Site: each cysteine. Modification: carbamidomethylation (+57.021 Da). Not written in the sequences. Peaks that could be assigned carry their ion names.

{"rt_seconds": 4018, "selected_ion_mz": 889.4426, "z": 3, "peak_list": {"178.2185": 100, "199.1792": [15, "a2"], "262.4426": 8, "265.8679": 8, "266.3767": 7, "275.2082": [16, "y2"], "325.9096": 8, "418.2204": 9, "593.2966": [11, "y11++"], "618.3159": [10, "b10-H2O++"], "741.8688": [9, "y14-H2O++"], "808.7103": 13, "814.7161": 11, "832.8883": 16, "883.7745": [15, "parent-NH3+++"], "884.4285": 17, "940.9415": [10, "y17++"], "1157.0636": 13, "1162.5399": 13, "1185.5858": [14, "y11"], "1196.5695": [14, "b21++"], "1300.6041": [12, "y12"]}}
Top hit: LIQFHFHWGSLDGQGSEHTVDKK
Assignment confidence: toss-up, 60%
Observed mass: 2665.306 Da

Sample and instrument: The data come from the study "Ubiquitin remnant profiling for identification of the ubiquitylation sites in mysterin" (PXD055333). The sample was sourced from Homo sapiens. Recorded for this sample: strain: HEK293T; material: cells; genotype: mysterin ATPase mutant (K2426A/K2775A) overexpression; extract: K-ε-GG ubiquitin remnant peptide enrichment. Digestion protease: trypsin. Spectra were recorded on Orbitrap Fusion Lumos using HCD fragmentation.